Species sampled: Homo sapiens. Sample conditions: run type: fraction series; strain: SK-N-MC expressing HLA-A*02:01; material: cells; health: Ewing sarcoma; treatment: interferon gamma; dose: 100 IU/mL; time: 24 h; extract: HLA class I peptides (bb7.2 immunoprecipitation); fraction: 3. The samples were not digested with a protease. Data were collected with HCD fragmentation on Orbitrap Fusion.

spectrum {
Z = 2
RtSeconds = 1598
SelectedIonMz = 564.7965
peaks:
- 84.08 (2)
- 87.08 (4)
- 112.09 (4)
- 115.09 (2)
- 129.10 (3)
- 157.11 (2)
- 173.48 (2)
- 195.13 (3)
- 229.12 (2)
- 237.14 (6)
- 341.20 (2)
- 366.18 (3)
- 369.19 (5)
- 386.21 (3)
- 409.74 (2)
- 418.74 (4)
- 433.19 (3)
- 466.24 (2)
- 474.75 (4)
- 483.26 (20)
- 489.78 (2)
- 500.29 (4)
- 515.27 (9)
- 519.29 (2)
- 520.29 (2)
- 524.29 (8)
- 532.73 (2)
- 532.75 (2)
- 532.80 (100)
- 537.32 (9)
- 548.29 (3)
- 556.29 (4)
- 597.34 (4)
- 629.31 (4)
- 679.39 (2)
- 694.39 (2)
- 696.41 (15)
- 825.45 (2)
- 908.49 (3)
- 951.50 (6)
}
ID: RM[+15.9949]EPVPREV
Confidence: 90%
Formula: C47H81N15O15S
Calculated mass: 1127.5757 Da
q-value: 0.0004
Source protein: UDP-N-acetylhexosamine pyrophosphorylase (UAP1, Q16222)
Neutral mass: 1127.578 Da
Order not shown by the fragments: R1-M2, P4-V5, P6-V9
Fragment ions: precursor-CH4SO^2 at 532.80, y4-NH3 at 483.26, y6 at 696.41, b3-CH4SO at 369.19, precursor-NH3^2 at 556.29, Imm-R-NH3 at 112.09, y4 at 500.29, b5 at 629.31, y3-NH3 at 386.21, y8-CH4SO at 908.49, b3 at 433.19, y7 at 825.45, y2-H2O at 229.12, b4-CH4SO at 466.24